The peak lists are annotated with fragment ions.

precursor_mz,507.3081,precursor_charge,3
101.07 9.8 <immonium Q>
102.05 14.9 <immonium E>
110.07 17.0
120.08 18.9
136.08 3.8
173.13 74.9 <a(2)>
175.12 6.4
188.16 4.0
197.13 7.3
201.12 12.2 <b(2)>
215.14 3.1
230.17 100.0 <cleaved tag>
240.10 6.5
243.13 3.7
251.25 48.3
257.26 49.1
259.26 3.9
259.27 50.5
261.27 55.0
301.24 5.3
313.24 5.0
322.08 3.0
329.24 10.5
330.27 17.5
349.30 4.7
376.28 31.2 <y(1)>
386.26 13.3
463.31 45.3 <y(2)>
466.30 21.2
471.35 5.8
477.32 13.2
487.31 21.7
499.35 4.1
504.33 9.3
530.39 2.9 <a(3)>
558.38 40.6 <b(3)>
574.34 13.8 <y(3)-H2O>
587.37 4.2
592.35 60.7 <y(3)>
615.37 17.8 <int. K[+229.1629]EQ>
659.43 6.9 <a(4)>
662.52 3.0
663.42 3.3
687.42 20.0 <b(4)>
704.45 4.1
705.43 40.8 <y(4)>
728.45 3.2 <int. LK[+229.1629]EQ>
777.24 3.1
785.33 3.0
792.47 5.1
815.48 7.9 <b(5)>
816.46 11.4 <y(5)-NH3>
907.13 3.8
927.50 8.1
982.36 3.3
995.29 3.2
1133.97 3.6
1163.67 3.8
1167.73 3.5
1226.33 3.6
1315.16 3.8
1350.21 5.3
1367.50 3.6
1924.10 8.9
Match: SLK[+229.1629]EQLESK[+229.1629] (confidence 99%)
Modifications: a TMT 6/10/11-plex tag on K3 and a TMT 6/10/11-plex tag on K9; Calculated mass: 1518.9023 Da; Share of listed intensity explained: 51%; Cleavages seen: 7 of 8; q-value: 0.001; From protein: Coiled-coil domain-containing protein 170 (MGAL_10B083858, A0A8B6BSQ3); Position in protein: 597-605

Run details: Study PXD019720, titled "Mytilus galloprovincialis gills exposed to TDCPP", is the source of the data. The sample was taken from Mytilus galloprovincialis. Experimental condition: run type: fraction series; material: gills; mixed conditions: control, solvent control (acetone) and TDCPP 10 µg/L at 7 and 28 days; extract: high pH reversed-phase peptide fraction; fraction: fraction 4. Digested with trypsin. Note that the instrument was LTQ Orbitrap Elite.